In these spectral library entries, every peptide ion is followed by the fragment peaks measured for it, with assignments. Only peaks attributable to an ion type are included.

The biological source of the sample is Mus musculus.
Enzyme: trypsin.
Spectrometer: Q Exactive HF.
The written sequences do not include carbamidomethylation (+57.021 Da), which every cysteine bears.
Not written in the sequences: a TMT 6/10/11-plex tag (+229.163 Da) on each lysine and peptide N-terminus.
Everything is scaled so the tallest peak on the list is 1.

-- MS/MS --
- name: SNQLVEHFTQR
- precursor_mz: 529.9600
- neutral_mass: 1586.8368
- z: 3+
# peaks
101.072[0.086] <immonium Q>|110.072[1.000] <immonium H>|112.088[0.065] <immonium R-17>|120.081[0.084] <immonium F>|158.093[0.067] <y1-17>
175.119[0.273] <y1>|230.171[0.762] <intact tag>|249.099[0.097] <EH-18 internal>|267.110[0.092] <EH internal>|285.135[0.092] <HF internal>
317.202[0.109] <b1>|404.226[0.113] <y3>|431.246[0.251] <b2>|551.295[0.252] <y4>|559.305[0.644] <b3>
644.390[0.127] <a4>|672.389[0.270] <b4>|688.355[0.143] <y5>|817.396[0.137] <y6>|916.464[0.066] <y7>
Reliability: 90%

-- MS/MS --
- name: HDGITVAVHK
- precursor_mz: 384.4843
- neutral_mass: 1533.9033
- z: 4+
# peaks
110.072[0.784] <immonium H>|143.118[0.247] <GI-28 internal>|171.113[0.131] <GI internal>|173.129[0.439] <TV-28 internal>|184.118[0.320] <b1^2>
201.124[0.335] <TV internal>|230.170[0.873] <intact tag>|241.632[0.096] <b2^2>|254.150[0.088] <GIT-18 internal>|257.171[0.874] <y2^2>
270.141[0.068] <b3^2>|272.161[0.293] <GIT internal>|306.705[0.083] <y3^2>|339.234[0.185] <a1>|342.224[0.099] <y4^2>
367.229[0.469] <b1>|368.203[0.222] <b5-18^2>|376.276[1.000] <y1>|482.257[0.151] <b2>|511.284[0.059] <a3>
513.335[0.696] <y2>|539.278[0.242] <b3>|612.404[0.161] <y3>|683.442[0.179] <y4>|735.399[0.081] <b5-18>
Reliability: 99%